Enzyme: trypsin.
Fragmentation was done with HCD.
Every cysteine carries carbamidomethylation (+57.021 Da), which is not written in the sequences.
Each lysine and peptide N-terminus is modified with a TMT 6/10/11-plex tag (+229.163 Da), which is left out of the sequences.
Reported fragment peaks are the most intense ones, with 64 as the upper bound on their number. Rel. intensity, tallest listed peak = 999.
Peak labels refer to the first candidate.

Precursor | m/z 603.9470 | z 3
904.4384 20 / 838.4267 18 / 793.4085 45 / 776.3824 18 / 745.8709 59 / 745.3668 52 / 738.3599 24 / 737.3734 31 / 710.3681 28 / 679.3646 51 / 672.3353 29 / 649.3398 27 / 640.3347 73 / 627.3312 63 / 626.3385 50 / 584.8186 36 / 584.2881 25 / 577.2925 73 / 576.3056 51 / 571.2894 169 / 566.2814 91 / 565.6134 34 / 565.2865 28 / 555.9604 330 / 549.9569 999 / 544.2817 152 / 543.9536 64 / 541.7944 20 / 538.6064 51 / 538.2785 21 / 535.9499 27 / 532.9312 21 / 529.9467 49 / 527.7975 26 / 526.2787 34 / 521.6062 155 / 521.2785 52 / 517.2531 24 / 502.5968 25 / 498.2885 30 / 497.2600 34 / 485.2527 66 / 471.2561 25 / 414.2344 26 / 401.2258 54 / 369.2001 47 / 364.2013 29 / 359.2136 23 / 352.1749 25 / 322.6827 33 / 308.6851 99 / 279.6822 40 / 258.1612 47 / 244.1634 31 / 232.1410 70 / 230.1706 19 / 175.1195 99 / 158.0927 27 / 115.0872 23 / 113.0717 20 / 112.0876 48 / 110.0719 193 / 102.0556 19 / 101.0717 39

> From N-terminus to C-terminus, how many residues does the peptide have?
The peptide has 12 residues.

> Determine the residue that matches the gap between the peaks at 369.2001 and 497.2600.
For a gap of 128.0599, the match is glutamine (Q), with residue mass 128.0586.

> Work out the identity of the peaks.
y1+ +R (175.1195) | y2+ +G (232.1410) | y3+ +H (369.2001) | y4+ +Q (497.2600) | b1+ +E (359.2136) | b2++ +R (258.1612) | b3++ +E (322.6827) | b6++ +M(ox)QN (517.2531) | y1-NH3+ (158.0927) | y3-NH3+ (352.1749) | y5-H3PO4+ (566.2814) | y6-H3PO4+ (679.3646) | y7-H3PO4+ (793.4085) | b2-NH3+ (498.2885) | b3-NH3+ (627.3312) | b9-H3PO4++ (672.3353) | precursor-H3PO4+++ (571.2894) | imm. Q (101.0717) | imm. E (102.0556) | imm. H (110.0719) | imm. R-NH3 (112.0876) | intact tag (230.1706)

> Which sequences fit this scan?
1. EREM(ox)QNLS(ph)QHGR - 99%

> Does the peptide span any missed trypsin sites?
Cleavage did not occur after R2; the total is 1.

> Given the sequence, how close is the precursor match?
The theoretical m/z is 603.9470, which gives an error of 0.0 ppm.

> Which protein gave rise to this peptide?
Secretory carrier-associated membrane protein 1 (Scamp1, Q8K021), residues 105 to 116.

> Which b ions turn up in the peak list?
b1, b2, b3 and b6.